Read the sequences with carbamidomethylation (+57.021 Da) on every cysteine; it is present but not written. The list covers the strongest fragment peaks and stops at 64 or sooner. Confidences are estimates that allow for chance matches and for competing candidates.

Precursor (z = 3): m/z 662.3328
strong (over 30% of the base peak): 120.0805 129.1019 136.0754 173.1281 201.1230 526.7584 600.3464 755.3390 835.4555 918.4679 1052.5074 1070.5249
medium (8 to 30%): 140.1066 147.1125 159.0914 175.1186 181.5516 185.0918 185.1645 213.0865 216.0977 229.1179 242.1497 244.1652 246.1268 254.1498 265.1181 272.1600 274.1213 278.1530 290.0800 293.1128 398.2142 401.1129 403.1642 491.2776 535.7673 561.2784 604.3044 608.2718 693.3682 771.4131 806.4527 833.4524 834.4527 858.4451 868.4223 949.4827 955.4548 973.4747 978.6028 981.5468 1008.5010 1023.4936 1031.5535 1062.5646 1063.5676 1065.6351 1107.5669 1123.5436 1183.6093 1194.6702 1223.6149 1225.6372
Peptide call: ASIQECILPDSPLYHNK
Posterior probability: 99%
Close rivals: n/a
Error: +2.1 ppm
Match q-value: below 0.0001
Source protein: Sphingomyelin phosphodiesterase 4 (SMPD4, Q9NXE4)
Location: 159-175
Organism: Homo sapiens
Precursor neutral mass: 1983.977 Da
Explained peaks: y9+ = 1070.5249 | y1-H2O+ = 129.1019 | y9-H2O+ = 1052.5074 | immonium Y = 136.0754 | y9-H2O++ = 526.7584 | y1+ = 147.1125 | y9++ = 535.7673 | y7+ = 858.4451 | y8-H2O+ = 955.4548 | y10+ = 1183.6093 | y3+ = 398.2142 | a3+ = 244.1652 | b3-H2O+ = 254.1498 | y6+ = 771.4131 | y4+ = 561.2784 | b3+ = 272.1600 | y8+ = 973.4747 | internal ECI = 403.1642

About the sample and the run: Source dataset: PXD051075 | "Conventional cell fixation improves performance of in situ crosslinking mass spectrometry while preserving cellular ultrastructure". Species in the dataset: Escherichia coli and Homo sapiens. The digestion used trypsin. Which instrument and fragmentation? Orbitrap Eclipse and HCD.